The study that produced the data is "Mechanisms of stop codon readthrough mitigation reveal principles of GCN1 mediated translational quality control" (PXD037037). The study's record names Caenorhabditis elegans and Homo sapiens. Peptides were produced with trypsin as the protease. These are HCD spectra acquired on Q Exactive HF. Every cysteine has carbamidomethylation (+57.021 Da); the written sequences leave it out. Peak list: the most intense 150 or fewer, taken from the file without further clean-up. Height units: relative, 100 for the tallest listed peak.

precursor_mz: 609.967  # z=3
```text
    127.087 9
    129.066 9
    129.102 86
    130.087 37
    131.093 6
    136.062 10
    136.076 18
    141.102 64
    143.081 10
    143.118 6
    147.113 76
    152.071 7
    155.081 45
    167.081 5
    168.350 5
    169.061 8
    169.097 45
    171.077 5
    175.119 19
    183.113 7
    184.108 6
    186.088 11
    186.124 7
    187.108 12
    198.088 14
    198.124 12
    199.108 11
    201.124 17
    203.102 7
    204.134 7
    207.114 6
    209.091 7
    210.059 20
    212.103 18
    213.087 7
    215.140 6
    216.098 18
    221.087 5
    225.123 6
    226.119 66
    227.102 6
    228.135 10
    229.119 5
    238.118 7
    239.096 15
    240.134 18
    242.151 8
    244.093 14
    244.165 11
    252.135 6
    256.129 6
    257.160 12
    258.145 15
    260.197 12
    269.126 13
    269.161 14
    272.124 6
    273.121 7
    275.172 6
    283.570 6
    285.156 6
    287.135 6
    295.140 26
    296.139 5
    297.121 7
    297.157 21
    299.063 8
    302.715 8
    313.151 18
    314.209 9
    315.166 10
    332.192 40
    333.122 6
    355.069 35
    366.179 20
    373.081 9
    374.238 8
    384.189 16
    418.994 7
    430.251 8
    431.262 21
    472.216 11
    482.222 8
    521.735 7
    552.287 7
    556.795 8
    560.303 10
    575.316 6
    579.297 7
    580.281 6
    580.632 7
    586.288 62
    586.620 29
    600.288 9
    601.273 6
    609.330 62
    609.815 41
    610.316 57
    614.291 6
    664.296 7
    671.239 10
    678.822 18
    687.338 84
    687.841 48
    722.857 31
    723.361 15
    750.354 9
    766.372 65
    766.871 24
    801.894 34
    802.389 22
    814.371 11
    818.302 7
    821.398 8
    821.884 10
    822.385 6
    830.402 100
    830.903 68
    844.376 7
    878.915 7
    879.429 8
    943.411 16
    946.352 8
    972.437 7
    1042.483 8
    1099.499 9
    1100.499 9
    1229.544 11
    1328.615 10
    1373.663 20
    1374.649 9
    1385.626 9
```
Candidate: APGASAPAASRSEDEVGQK - very high
Mods: none; Intensity explained: 62%; Backbone bonds with an ion: 11 of 18; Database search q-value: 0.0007; From protein: MICOS complex subunit Mic10 (F54A3.5, Q9N4K0); Protein positions: 2-20; Protein's organism: Caenorhabditis elegans; Precursor neutral mass: 1826.879 Da; Residues whose order the peaks leave open: P7-D14
Fragment ions:
830.40,y17(2+)
129.10,y1-H2O
687.34,y13(2+)
147.11,y1
830.90,y17(2+)+i
226.12,b3
766.37,y15(2+)
141.10,a2
586.29,y18(3+)
687.84,y13(2+)+i
155.08,int. PG
169.10,b2
332.19,y3
130.09,y1-NH3
801.89,y16(2+)
722.86,y14(2+)
586.62,y18(3+)+i
766.87,y15(2+)+i
802.39,y16(2+)+i
297.16,b4
431.26,y4
1373.66,y13
366.18,b5-H2O
678.82,y13-NH3(2+)
313.15,int. PGAS
240.13,int. APA
216.10,int. GAS
201.12,int. EV-CO
384.19,b5
258.15,y2-NH3
723.36,y14(2+)+i
198.09,int. GAS-H2O
269.16,a4
257.16,y2-H2O
198.12,a3
186.09,int. GQ
560.30,y5
143.08,int. AA
821.88,y17-NH3(2+)
315.17,y3-NH3
127.09,int. PG-CO
129.07,int. GA
821.40,y17-H2O(2+)
238.12,int. SAP-H2O
287.14,int. GASA
822.39,y17-NH3(2+)+i
256.13,int. SAP
285.16,int. VGQ
275.17,y2
229.12,int. EV